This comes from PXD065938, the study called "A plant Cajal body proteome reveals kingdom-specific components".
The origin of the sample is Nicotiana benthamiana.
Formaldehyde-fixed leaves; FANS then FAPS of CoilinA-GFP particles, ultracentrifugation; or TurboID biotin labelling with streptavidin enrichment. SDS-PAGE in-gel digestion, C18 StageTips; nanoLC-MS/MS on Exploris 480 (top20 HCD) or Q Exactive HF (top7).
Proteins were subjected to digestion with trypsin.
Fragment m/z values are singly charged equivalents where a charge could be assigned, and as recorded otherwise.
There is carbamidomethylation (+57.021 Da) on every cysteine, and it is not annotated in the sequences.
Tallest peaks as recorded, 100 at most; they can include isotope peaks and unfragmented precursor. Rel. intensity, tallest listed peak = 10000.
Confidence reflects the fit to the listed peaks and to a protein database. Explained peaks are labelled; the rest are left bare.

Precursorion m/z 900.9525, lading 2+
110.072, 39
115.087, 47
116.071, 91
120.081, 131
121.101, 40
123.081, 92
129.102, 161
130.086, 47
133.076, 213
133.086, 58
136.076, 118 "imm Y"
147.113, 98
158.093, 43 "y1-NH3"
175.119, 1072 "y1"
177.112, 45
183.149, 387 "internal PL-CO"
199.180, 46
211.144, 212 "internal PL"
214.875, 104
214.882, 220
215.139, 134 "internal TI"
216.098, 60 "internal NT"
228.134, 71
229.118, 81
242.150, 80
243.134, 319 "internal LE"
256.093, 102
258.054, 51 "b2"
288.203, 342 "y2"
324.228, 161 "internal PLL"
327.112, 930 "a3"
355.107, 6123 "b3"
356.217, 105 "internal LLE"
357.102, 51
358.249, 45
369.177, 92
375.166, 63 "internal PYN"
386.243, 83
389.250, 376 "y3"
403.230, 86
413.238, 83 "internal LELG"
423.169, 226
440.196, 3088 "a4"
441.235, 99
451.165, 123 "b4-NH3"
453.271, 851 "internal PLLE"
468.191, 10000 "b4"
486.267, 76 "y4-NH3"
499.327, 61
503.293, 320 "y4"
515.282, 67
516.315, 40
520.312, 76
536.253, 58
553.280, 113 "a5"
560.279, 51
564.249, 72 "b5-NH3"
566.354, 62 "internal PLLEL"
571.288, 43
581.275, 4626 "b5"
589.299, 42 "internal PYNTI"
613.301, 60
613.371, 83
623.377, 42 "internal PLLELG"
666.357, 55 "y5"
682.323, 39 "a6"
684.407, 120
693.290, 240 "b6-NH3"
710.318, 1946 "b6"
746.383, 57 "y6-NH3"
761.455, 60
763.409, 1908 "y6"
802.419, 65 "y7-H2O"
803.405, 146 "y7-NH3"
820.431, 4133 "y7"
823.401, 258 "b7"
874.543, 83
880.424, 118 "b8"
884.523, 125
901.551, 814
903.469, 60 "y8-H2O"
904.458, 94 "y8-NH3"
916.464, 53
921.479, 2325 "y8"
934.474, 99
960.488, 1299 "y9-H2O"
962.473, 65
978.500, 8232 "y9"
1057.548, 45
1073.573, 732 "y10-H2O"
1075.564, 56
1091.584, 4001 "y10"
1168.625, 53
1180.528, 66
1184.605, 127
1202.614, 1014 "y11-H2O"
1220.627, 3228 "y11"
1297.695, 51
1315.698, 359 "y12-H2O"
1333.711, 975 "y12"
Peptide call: CN(-17.03)PLLELGTGPYNTIR
ID confidence: likely, 75%